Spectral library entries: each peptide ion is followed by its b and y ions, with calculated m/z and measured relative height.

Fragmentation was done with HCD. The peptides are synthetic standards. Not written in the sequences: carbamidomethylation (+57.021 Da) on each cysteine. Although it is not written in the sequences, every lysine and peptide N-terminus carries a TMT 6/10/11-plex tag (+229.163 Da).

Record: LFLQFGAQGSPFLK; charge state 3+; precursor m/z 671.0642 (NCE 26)
367.244 / 5698 (y4++)
376.276 / 2700 (y1+)
410.760 / 700 (y5++)
489.360 / 2600 (y2+)
503.300 / 500 (y7++)
603.407 / 800 (b3+)
636.428 / 1000 (y3+)
640.864 / 800 (y10++)
731.465 / 2700 (b4+)
733.481 / 10000 (y4+)
820.513 / 800 (y5+)
877.534 / 2000 (y6+)
878.534 / 2200 (b5+)
935.555 / 900 (b6+)
1005.593 / 300 (y7+)
1006.592 / 1899 (b7+)
1134.651 / 600 (b8+)
1191.672 / 300 (b9+)
1278.704 / 900 (b10+)
1280.720 / 300 (y10+)

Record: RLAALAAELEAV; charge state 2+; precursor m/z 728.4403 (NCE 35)
118.086 / 1000 (y1+)
189.123 / 1100 (y2+)
386.271 / 200 (b1+)
413.279 / 1700 (b6++)
448.798 / 2700 (b7++)
513.319 / 10000 (b8++)
569.861 / 2800 (b9++)
634.382 / 2900 (b10++)
641.430 / 100 (b4+)
669.901 / 500 (b11++)
754.514 / 200 (b5+)
825.551 / 300 (b6+)
896.588 / 400 (b7+)
1025.630 / 1600 (b8+)
1138.715 / 200 (b9+)
1267.757 / 200 (b10+)

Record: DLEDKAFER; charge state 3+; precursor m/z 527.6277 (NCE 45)
175.119 / 10000 (y1+)
226.119 / 500 (y3++)
304.162 / 800 (y2+)
345.197 / 5200 (b1+)
440.266 / 2100 (y5++)
451.230 / 800 (y3+)
458.281 / 2200 (b2+)
497.780 / 600 (y6++)
522.267 / 1200 (y4+)
530.308 / 3601 (b5++)
562.301 / 300 (y7++)
565.827 / 1801 (b6++)
587.324 / 2300 (b3+)
618.843 / 1200 (y8++)
639.361 / 400 (b7++)
702.351 / 5498 (b4+)
703.882 / 700 (b8++)
879.525 / 100 (y5+)
994.552 / 100 (y6+)
1123.594 / 200 (y7+)

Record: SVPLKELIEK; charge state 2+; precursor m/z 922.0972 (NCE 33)
317.202 / 3501 (b1+)
376.276 / 4399 (y1+)
416.271 / 7598 (b2+)
492.336 / 200 (b5++)
505.318 / 2900 (y2+)
513.323 / 200 (b3+)
556.858 / 400 (b6++)
609.397 / 500 (y6++)
613.400 / 700 (b7++)
618.402 / 1400 (y3+)
626.407 / 700 (b4+)
669.942 / 900 (b8++)
714.466 / 10000 (y8++)
731.486 / 1600 (y4+)
734.463 / 1300 (b9++)
764.000 / 2100 (y9++)
860.529 / 1300 (y5+)
983.665 / 1200 (b5+)
1112.708 / 1200 (b6+)
1217.787 / 700 (y6+)
1225.792 / 1000 (b7+)
1330.871 / 200 (y7+)
1338.876 / 1200 (b8+)
1427.924 / 4199 (y8+)
1467.919 / 1000 (b9+)
1526.992 / 500 (y9+)

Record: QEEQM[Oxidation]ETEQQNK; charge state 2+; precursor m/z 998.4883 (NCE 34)
358.229 / 8799 (b1+)
376.276 / 6899 (y1+)
487.271 / 8501 (b2+)
490.319 / 6602 (y2+)
616.314 / 10000 (b3+)
618.377 / 5698 (y3+)
744.373 / 6401 (b4+)
746.436 / 7100 (y4+)
875.478 / 3501 (y5+)
891.408 / 2500 (b5+)
976.526 / 6802 (y6+)
1020.451 / 2300 (b6+)
1105.569 / 3101 (y7+)
1121.498 / 1000 (b7+)
1250.541 / 1400 (b8+)
1252.604 / 1100 (y8+)

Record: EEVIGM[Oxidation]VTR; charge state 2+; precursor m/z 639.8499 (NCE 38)
175.119 / 5698 (y1+)
276.167 / 900 (y2+)
359.213 / 3601 (b1+)
375.235 / 1200 (y3+)
488.255 / 4900 (b2+)
579.292 / 200 (y5+)
587.324 / 10000 (b3+)
692.376 / 200 (y6+)
700.408 / 3501 (b4+)
757.429 / 4900 (b5+)
904.465 / 1300 (b6+)
920.487 / 500 (y8+)
1104.581 / 300 (b8+)

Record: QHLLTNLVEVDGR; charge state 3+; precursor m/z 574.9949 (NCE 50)
175.119 / 1100 (y1+)
232.140 / 5801 (y2+)
248.147 / 1899 (b2++)
304.690 / 1000 (b3++)
347.167 / 500 (y3+)
358.229 / 7900 (b1+)
361.232 / 200 (b4++)
446.236 / 500 (y4+)
495.288 / 10000 (b2+)
575.278 / 700 (y5+)
608.372 / 1300 (b3+)
674.347 / 500 (y6+)
721.456 / 200 (b4+)
787.431 / 100 (y7+)

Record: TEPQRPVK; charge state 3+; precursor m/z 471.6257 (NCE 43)
286.702 / 500 (y3++)
331.218 / 2500 (b1+)
364.753 / 500 (y4++)
376.276 / 6899 (y1+)
421.240 / 1899 (b5++)
460.260 / 10000 (b2+)
475.344 / 2600 (y2+)
477.308 / 5200 (y6++)
541.830 / 800 (y7++)
557.313 / 700 (b3+)
572.397 / 9199 (y3+)
685.372 / 1700 (b4+)

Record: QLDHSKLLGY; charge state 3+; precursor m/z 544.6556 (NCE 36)
182.081 / 900 (y1+)
239.103 / 400 (y2+)
358.229 / 1700 (b1+)
362.203 / 4399 (b4++)
405.719 / 4399 (b5++)
471.313 / 1100 (b2+)
584.348 / 1899 (b6++)
586.340 / 10000 (b3+)
640.890 / 500 (b7++)
723.399 / 700 (b4+)
810.431 / 400 (b5+)
822.529 / 900 (y5+)
909.561 / 1200 (y6+)

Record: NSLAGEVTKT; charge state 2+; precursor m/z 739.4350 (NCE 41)
120.066 / 400 (y1+)
344.213 / 6499 (b1+)
431.245 / 8701 (b2+)
432.255 / 1000 (y6++)
477.323 / 3401 (y2+)
544.329 / 7700 (b3+)
578.371 / 4600 (y3+)
615.366 / 4500 (b4+)
672.388 / 3301 (b5+)
677.440 / 2900 (y4+)
679.906 / 1200 (b9++)
801.430 / 10000 (b6+)
806.482 / 900 (y5+)
863.504 / 3201 (y6+)
900.499 / 3701 (b7+)
934.541 / 2900 (y7+)
1001.547 / 1801 (b8+)
1047.625 / 500 (y8+)
1134.657 / 1000 (y9+)

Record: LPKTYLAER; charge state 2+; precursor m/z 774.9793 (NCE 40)
175.119 / 10000 (y1+)
304.162 / 700 (y2+)
343.254 / 9399 (b1+)
375.199 / 1200 (y3+)
440.307 / 400 (b2+)
449.810 / 800 (b4++)
488.283 / 1100 (y4+)
531.342 / 2000 (b5++)
587.884 / 1500 (b6++)
603.856 / 4600 (y8++)
623.402 / 1200 (b7++)
651.346 / 1000 (y5+)
687.924 / 600 (b8++)
752.394 / 1200 (y6+)
797.565 / 500 (b3+)
898.613 / 500 (b4+)
1061.676 / 700 (b5+)
1109.652 / 500 (y7+)
1174.760 / 700 (b6+)
1206.704 / 9702 (y8+)
1245.797 / 500 (b7+)

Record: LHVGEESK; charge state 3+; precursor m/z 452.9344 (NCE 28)
240.660 / 3000 (b2++)
290.194 / 1700 (b3++)
318.705 / 4099 (b4++)
343.254 / 1700 (b1+)
376.276 / 3101 (y1+)
383.226 / 4500 (b5++)
439.245 / 1000 (y6++)
447.748 / 3000 (b6++)
463.308 / 5098 (y2+)
480.313 / 10000 (b2+)
491.264 / 1000 (b7++)
579.382 / 1200 (b3+)
592.350 / 3899 (y3+)
721.393 / 1801 (y4+)
778.414 / 4900 (y5+)

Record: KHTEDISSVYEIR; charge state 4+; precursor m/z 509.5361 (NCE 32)
175.119 / 700 (y1+)
288.203 / 1899 (y2+)
290.658 / 400 (y4++)
318.864 / 200 (b4+++)
340.192 / 100 (y5++)
357.206 / 3101 (b5+++)
362.747 / 500 (b2++)
394.901 / 200 (b6+++)
413.271 / 300 (b3++)
417.246 / 1400 (y3+)
423.912 / 500 (b7+++)
477.792 / 900 (b4++)
535.306 / 10000 (b5++)
580.309 / 5698 (y4+)
591.848 / 2200 (b6++)
635.364 / 1400 (b7++)
678.880 / 1899 (b8++)
679.377 / 2300 (y5+)
728.414 / 300 (b9++)
766.409 / 1700 (y6+)
853.441 / 1100 (y7+)

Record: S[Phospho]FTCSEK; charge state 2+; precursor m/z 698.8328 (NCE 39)
376.276 / 10000 (y1+)
397.169 / 3799 (b1+)
505.318 / 2800 (y2+)
592.350 / 5000 (y3+)
752.381 / 4399 (y4+)
853.429 / 3601 (y5+)
1000.497 / 2900 (y6+)